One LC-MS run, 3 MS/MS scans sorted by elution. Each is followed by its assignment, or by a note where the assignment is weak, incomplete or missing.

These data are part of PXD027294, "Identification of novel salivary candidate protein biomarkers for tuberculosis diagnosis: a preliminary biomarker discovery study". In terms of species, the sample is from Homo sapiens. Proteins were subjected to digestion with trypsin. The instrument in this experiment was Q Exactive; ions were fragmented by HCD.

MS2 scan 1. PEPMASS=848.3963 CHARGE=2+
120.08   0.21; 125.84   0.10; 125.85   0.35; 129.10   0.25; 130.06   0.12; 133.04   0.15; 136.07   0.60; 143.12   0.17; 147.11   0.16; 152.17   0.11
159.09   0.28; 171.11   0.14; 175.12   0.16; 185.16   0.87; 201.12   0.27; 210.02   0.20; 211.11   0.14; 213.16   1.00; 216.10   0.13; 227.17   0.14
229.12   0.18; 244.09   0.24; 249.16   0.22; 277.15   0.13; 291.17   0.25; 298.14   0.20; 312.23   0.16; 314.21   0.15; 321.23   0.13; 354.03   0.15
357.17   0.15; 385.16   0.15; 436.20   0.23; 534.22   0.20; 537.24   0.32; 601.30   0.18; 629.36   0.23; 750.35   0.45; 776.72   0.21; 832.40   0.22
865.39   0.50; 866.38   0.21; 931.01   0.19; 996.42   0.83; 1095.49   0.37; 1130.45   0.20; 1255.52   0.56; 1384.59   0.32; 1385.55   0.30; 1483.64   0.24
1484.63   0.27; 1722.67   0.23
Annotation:
* 175.12 = y1 +R
* 436.20 = y3 +C(+57.02)T
* 537.24 = y4 +T
* 750.35 = y6 +NV
* 865.39 = y7 +N(+0.98)
* 996.42 = y8 +M
* 1095.49 = y9 +V
* 1255.52 = y10 +C(+57.02)
* 1483.64 = y12 +VE
* 213.16 = b2 +LV
* 312.23 = b3 +V
* 601.30 = b5 +EC(+57.02)
* 185.16 = a2
* 201.12 = internal VT
* 211.11 = internal VE-H2O
* 229.12 = internal VE
* 133.04 = imm. C(cam)
Likeliest peptide: LVVEC(+57.02)VMN(+0.98)NVTC(+57.02)TR, probability 0.98

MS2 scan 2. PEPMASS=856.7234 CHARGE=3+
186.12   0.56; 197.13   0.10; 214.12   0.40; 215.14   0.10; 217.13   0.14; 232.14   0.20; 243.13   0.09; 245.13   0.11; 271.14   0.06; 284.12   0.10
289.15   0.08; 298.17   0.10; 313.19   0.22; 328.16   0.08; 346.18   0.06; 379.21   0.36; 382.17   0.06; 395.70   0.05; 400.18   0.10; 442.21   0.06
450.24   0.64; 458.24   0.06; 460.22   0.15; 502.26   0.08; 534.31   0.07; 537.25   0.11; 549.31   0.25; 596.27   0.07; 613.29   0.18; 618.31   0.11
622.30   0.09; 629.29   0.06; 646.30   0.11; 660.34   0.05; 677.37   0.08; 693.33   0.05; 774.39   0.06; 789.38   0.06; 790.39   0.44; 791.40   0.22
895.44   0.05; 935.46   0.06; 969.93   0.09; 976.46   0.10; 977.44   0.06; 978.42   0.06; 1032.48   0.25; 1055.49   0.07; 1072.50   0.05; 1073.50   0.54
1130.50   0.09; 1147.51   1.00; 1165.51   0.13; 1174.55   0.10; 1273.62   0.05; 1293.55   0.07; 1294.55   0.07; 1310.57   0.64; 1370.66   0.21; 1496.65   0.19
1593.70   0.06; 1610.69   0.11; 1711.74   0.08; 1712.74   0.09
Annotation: none made
Likeliest peptide: unassigned

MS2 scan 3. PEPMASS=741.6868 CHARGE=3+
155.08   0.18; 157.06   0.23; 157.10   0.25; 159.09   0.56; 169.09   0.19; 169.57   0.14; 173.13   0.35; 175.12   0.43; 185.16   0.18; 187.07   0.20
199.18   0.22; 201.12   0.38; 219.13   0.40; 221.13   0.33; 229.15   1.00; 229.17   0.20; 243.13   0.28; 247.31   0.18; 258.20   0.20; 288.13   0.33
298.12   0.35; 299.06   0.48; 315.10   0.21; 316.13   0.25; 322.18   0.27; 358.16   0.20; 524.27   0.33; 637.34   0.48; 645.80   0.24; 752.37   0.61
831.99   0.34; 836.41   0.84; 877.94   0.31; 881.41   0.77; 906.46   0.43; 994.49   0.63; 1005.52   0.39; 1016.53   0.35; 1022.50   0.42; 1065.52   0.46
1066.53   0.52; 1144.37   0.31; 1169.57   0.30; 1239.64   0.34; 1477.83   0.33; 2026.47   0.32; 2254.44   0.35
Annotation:
* 175.12 = y1 +R
* 322.18 = y2 +F
* 524.27 = y4 +AM
* 637.34 = y5 +L
* 752.37 = y6 +D
* 881.41 = y7 +E
* 994.49 = y8 +L
* 1065.52 = y9 +A
* 157.10 = b2 +GV
* 358.16 = internal LED
Likeliest peptide: GVSIGEDGPSQMALEDLAMFR, probability 0.90